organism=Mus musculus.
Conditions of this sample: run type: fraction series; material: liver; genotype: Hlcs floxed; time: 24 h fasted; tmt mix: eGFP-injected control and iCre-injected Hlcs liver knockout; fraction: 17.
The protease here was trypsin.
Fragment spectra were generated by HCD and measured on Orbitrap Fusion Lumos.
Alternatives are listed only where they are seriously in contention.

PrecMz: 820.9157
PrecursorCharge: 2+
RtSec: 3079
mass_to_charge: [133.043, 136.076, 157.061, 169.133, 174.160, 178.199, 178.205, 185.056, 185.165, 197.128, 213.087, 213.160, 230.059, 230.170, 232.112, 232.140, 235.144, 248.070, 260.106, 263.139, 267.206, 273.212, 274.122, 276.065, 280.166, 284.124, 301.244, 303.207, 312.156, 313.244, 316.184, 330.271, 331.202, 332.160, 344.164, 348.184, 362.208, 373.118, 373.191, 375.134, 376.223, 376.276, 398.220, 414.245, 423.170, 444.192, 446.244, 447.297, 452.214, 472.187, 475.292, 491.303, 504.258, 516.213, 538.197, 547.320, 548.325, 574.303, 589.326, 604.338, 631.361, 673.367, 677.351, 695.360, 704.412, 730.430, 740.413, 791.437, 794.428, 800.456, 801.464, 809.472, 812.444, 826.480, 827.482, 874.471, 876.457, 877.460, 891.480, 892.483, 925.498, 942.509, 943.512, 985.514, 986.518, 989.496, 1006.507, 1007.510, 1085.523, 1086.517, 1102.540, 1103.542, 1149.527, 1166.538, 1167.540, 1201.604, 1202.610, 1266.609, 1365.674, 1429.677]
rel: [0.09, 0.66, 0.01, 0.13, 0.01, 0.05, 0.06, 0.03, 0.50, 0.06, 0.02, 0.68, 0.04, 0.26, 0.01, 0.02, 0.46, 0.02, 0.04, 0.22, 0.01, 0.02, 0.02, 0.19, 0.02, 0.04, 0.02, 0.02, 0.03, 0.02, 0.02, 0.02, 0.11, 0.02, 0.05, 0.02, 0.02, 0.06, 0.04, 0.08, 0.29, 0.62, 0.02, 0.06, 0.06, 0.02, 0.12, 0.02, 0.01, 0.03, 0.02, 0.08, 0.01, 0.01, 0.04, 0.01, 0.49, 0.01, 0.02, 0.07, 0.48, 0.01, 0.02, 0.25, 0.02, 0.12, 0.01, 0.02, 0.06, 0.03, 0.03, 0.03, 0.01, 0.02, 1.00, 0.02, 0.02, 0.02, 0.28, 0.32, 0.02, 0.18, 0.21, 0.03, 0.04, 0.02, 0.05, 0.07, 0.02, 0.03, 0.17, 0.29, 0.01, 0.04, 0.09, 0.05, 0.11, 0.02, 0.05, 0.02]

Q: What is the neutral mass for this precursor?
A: Neutral mass: 1639.817 Da; formula: (m/z − 1.00728) × 2.

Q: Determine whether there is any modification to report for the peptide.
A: Yes, namely carbamidomethylation on C5, oxidation on M9 and a TMT 6/10/11-plex tag on K12.

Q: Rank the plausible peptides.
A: LVYVC(+57.02)DPVM(+15.99)GDK(+229.16), firm

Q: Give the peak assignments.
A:
133.04	imm C(cam)
136.08	imm Y
169.13	PV-28 internal
185.17	a2
197.13	PV internal
213.09	DP internal
213.16	b2
230.17	whole tag
232.11	VC(+57.02)-28 internal
235.14	VY-28 internal
248.07	C(+57.02)D-28 internal
260.11	VC(+57.02) internal
263.14	VY internal
276.07	C(+57.02)D internal
312.16	DPV internal
344.16	PVM(+15.99) internal
362.21	VYV internal
373.12	C(+57.02)DP internal
375.13	VC(+57.02)D internal
376.22	b3
376.28	y1
414.25	y6-64^2+
423.17	YVC(+57.02) internal
446.24	y6^2+
447.30	a4
472.19	VC(+57.02)DP internal
475.29	b4
491.30	y2
516.21	PVM(+15.99)GD internal
538.20	YVC(+57.02)D internal
548.33	y3
631.36	y4-64
677.35	y4-18
695.36	y4
730.43	y5-64
794.43	y5
827.48	y6-64
891.48	y6
892.48	y6 isotope
942.51	y7-64
943.51	y7-64 isotope
1006.51	y7
1102.54	y8-64
1166.54	y8
1201.60	y9-64

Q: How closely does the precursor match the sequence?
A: The theoretical value, m/z 820.9149, yields a relative error of +1.0 ppm.

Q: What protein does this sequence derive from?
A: Pyridoxal kinase (Pdxk, Q8K183), residues 108 to 119.

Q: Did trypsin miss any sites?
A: There are none.